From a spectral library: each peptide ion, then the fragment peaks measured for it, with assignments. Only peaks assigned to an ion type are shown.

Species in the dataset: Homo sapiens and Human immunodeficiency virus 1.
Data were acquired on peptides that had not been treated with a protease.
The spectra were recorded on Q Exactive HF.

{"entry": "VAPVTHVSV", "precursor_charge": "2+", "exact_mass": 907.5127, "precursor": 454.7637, "ms2": {"738.4175": [12, "y(7)+"],"720.4038": [1, "y(7)-H2O+"],"621.3356": [6, "int PVTHVS"],"542.2934": [2, "y(5)+"],"534.3035": [4, "int PVTHV"],"435.2354": [5, "int PVTH"],"338.1824": [2, "int VTH"],"205.1185": [5, "y(2)+"],"187.1077": [1, "y(2)-H2O+"],"171.1128": [7, "b(2)+"],"143.1178": [11, "a(2)+"],"118.0864": [1, "y(1)+"],"110.0714": [9, "immonium H"],"72.0809": [100, "immonium V"],"70.0652": [16, "immonium P"]}}
Chance of being right: 0.95

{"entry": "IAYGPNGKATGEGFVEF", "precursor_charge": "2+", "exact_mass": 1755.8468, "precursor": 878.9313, "ms2": {"1462.7336": [31, "b(15)+"],"1444.7151": [11, "b(15)-H2O+"],"1434.7383": [9, "a(15)+"],"1409.6704": [15, "y(14)+"],"1363.6669": [61, "b(14)+"],"1352.6519": [19, "y(13)+"],"1345.6549": [21, "b(14)-H2O+"],"1216.5974": [58, "b(13)+"],"1159.5747": [20, "b(12)+"],"1141.5564": [8, "y(11)+"],"1030.5327": [9, "b(11)+"],"973.5114": [14, "b(10)+"],"872.4622": [13, "b(9)+"],"801.4258": [6, "b(8)+"],"616.3094": [5, "b(6)+"],"433.2082": [6, "int EGFV"],"405.2136": [13, "b(4)+"],"394.1975": [8, "y(3)+"],"376.1868": [6, "y(3)-H2O+"],"348.1922": [10, "b(3)+"],"304.1656": [6, "int GFV"],"295.1291": [16, "y(2)+"],"277.1183": [100, "y(2)-H2O+"],"229.1185": [41, "int VE"],"205.0972": [6, "int GF"],"201.1235": [14, "int VE-CO"],"185.1285": [21, "b(2)+"],"166.0865": [16, "y(1)+"],"157.1339": [12, "a(2)+"],"136.0756": [40, "immonium Y"]}}
Chance of being right: 0.99

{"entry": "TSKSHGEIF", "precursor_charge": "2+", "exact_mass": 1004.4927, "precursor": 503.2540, "ms2": {"1005.4996": [37, "precursor+"],"904.4504": [6, "y(8)+"],"840.4199": [35, "b(8)+"],"822.4098": [9, "b(8)-H2O+"],"817.4198": [9, "y(7)+"],"812.4235": [45, "a(8)+"],"727.3362": [84, "b(7)+"],"709.3260": [13, "b(7)-H2O+"],"699.3423": [9, "a(7)+"],"541.2728": [5, "b(5)+"],"300.1552": [4, "b(3)-NH3+"],"279.1701": [20, "y(2)+"],"189.0868": [16, "b(2)+"],"187.0712": [4, "int GE"],"166.0861": [36, "y(1)+"],"161.0920": [13, "a(2)+"],"120.0808": [26, "immonium F"],"110.0714": [19, "immonium H"],"102.0551": [6, "immonium E"],"86.0965": [100, "immonium L/I"],"84.0809": [45, "immonium K-NH3"],"84.0445": [10, "immonium E-H2O"],"74.0602": [19, "a(1)+"]}}
Chance of being right: 0.99

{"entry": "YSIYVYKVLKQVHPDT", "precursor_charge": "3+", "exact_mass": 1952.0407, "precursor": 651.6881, "ms2": {"1789.9872": [61, "y(15)+"],"1702.9536": [54, "y(14)+"],"1621.9105": [5, "b(13)+"],"1589.8693": [82, "y(13)+"],"1426.8035": [36, "y(12)+"],"1327.7384": [34, "y(11)+"],"1164.6758": [13, "y(10)+"],"1036.5802": [21, "y(9)+"],"937.5110": [21, "y(8)+"],"824.4264": [16, "y(7)+"],"696.3315": [9, "y(6)+"],"493.2890": [6, "int KQVH"],"469.2048": [11, "y(4)+"],"451.1939": [7, "y(4)-H2O+"],"364.1870": [11, "b(3)+"],"346.1766": [18, "b(3)-H2O+"],"332.1455": [46, "y(3)+"],"314.1349": [10, "y(3)-H2O+"],"292.1658": [10, "int YK"],"277.1548": [9, "int IY"],"263.1393": [10, "int YV"],"251.1029": [28, "b(2)+"],"249.1600": [9, "int IY-CO"],"235.1444": [8, "int YV-CO"],"233.0922": [6, "b(2)-H2O+"],"223.1080": [32, "a(2)+"],"213.0870": [14, "int PD"],"201.1236": [6, "int SI"],"173.1288": [9, "int SI-CO"],"136.0757": [100, "immonium Y"]}}
Chance of being right: 0.99

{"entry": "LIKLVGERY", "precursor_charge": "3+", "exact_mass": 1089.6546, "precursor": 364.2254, "ms2": {"977.5774": [11, "y(8)+"],"864.4937": [29, "y(7)+"],"847.4660": [5, "y(7)-NH3+"],"736.3986": [38, "y(6)+"],"623.3148": [29, "y(5)+"],"524.2463": [43, "y(4)+"],"468.3548": [5, "b(4)+"],"467.2252": [3, "y(3)+"],"355.2702": [6, "b(3)+"],"341.2548": [9, "int KLV"],"338.1820": [5, "y(2)+"],"270.1813": [5, "int LVG"],"199.1804": [19, "a(2)+"],"86.0965": [100, "immonium L/I"],"84.0808": [23, "immonium K-NH3"],"84.0446": [7, "immonium E-H2O"]}}
Chance of being right: 0.99